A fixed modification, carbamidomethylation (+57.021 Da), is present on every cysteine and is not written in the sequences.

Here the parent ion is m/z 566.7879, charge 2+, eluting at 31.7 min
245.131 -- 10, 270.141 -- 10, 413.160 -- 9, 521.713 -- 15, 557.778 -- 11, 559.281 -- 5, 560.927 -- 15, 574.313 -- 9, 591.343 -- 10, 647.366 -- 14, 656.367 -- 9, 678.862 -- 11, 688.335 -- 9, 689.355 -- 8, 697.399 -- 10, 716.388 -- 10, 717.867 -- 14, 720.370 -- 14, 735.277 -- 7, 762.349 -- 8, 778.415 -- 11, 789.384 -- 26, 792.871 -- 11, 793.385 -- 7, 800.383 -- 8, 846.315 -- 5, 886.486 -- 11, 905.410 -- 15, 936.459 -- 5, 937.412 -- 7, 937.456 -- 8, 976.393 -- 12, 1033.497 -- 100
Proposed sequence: VPFTEPEWK
Estimated probability: 99%
Modified residues: none
Molecular formula: C55H77N11O15
Theoretical neutral mass: 1131.5601 Da
Explained intensity: 38%
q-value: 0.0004
Protein: EF-hand domain-containing protein (CHLRE_10g466650v5, A8I1S7)
Residues: 8-16
Taxon: Chlamydomonas reinhardtii
Observed mass: 1131.561 Da
Ions assigned:
559.281	y(4)
688.335	y(5)
789.384	y(6)
936.459	y(7)
1033.497	y(8)
800.383	b(7)
557.778	prec-H2O++

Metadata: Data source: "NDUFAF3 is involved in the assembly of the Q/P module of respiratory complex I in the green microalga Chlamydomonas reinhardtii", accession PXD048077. Sample from Chlamydomonas reinhardtii. Digestion protease: trypsin. The instrument in this experiment was Q Exactive.